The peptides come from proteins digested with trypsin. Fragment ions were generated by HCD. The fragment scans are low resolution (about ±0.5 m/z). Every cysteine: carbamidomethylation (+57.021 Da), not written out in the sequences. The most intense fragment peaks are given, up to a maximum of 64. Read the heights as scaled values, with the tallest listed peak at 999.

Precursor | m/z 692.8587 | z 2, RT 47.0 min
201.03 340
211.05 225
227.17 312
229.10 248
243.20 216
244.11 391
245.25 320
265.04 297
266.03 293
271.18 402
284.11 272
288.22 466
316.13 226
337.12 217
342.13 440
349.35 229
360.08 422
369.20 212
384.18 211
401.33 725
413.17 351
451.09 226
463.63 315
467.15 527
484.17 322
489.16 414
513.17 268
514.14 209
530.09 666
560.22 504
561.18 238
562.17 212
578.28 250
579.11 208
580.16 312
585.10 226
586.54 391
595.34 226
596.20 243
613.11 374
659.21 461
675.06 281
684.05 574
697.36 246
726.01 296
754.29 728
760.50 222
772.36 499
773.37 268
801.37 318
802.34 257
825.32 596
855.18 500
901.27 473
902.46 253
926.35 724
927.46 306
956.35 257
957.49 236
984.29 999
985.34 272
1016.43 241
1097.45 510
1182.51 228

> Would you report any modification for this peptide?
Yes, it has cyclisation to pyroglutamate on the N-terminus.

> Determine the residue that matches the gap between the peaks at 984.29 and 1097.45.
That is a gap of 113.16, so it matches leucine or isoleucine (L/I) (residue mass 113.08).

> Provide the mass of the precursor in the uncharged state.
That works out to 1383.703 Da: (m/z − 1.00728) × 2.

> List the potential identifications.
(-17.03)-QTRDELEELLR
Reliability: 0.99

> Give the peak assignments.
288.22: y2
401.33: y3
530.09: y4
659.21: y5
772.36: y6
901.27: y7
451.09: y7++
1016.43: y8
369.20: b3
484.17: b4
613.11: b5
855.18: b7
984.29: b8
1097.45: b9
384.18: y3-NH3
513.17: y4-NH3
467.15: b4-NH3
596.20: b5-NH3
585.10: a5
956.35: a8
1182.51: a10
684.05: precursor-H2O++
773.37: y6 iso1
902.46: y7 iso1
985.34: b8 iso1

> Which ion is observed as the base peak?
Peak at m/z 984.29, assigned b8: the first 8 residues (QTRDELEE), charge 1+.

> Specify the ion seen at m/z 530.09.
The ion y4 gives the peak at m/z 530.09; it corresponds to the last 4 residues (ELLR), charge 1+.

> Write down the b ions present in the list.
b3, b4, b5, b7, b8 and b9.